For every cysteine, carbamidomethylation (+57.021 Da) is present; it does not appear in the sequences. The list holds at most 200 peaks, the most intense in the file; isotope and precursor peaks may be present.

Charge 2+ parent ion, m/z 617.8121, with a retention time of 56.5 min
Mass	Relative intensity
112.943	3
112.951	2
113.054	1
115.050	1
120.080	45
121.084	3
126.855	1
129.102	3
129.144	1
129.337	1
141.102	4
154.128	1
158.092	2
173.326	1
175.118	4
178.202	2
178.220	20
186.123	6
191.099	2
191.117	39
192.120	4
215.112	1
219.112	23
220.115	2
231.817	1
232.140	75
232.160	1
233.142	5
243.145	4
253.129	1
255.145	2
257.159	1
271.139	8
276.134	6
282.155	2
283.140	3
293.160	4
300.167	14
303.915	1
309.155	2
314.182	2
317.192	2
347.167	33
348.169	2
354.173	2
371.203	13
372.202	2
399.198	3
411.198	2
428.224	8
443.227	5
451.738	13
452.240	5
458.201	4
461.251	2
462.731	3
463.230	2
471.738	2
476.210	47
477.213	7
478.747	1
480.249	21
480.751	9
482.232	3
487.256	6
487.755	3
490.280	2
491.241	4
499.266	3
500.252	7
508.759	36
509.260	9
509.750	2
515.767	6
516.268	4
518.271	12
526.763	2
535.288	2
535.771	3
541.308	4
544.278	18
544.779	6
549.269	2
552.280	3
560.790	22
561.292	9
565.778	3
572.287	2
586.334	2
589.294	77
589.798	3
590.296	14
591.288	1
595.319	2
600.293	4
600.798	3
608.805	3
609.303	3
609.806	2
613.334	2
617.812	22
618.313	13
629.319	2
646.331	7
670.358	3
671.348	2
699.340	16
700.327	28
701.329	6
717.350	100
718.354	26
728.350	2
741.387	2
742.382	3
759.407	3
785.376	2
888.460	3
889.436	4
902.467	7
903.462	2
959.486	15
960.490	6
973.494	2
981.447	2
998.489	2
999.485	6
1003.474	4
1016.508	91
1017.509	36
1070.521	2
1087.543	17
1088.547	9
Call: FAGK(gg)QLEDGR
Conf.: 99%
Modifications: a diglycine remnant of ubiquitin on K4 | Chemical formula: C52H83N17O18 | Calculated monoisotopic mass: 1233.6102 Da | Neutral mass: 1233.610 Da
Identified fragments:
- y1+ +R, 175.12
- y2+ +G, 232.14
- y3+ +D, 347.17
- y4+ +E, 476.21
- y5+ +L, 589.29
- y6+ +Q, 717.35
- y7+ +K(gg), 959.49
- y7++, 480.25
- y8+ +G, 1016.51
- y8++, 508.76
- y9+ +A, 1087.54
- y9++, 544.28
- b2+ +FA, 219.11
- b3+ +G, 276.13
- b4+ +K(gg), 518.27
- b5+ +Q, 646.33
- b6+ +L, 759.41
- b7+ +E, 888.46
- b8+ +D, 1003.47
- y1-NH3+, 158.09
- y2-NH3+, 215.11
- y4-H2O+, 458.20
- y6-H2O+, 699.34
- y6-NH3+, 700.33
- y7-NH3++, 471.74
- y8-H2O+, 998.49
- y8-NH3+, 999.49
- y9-NH3+, 1070.52
- b6-NH3+, 742.38
- b6-H2O++, 371.20
- a2+, 191.12
- a4+, 490.28
- precursor-H2O++, 608.81
- precursor-NH3++, 609.30
- precursor++, 617.81
- int. GK(gg), 300.17
- int. GK(gg)Q, 428.22
- int. GK(gg)QL, 541.31
- immonium F, 120.08
- immonium F isotope, 121.08
- a2+ isotope, 192.12
- b2+ isotope, 220.12
- y2+ isotope, 233.14
- y3+ isotope, 348.17
- y4+ isotope, 477.21
- y7++ isotope, 480.75
- y8++ isotope, 509.26
- y9++ isotope, 544.78
- y5+ isotope, 590.30
- precursor-NH3++ isotope, 609.81
- precursor++ isotope, 618.31
- y6-NH3+ isotope, 701.33
- y6+ isotope, 718.35
- y7+ isotope, 960.49
- y8+ isotope, 1017.51
- y9+ isotope, 1088.55

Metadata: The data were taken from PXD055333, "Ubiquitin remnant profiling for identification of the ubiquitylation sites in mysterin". Organism of origin: Homo sapiens. Conditions of this sample: strain: HEK293T; material: cells; genotype: mysterin ATPase mutant (K2426A/K2775A) overexpression; extract: K-ε-GG ubiquitin remnant peptide enrichment. Digested with trypsin. Measured on Orbitrap Fusion Lumos (HCD).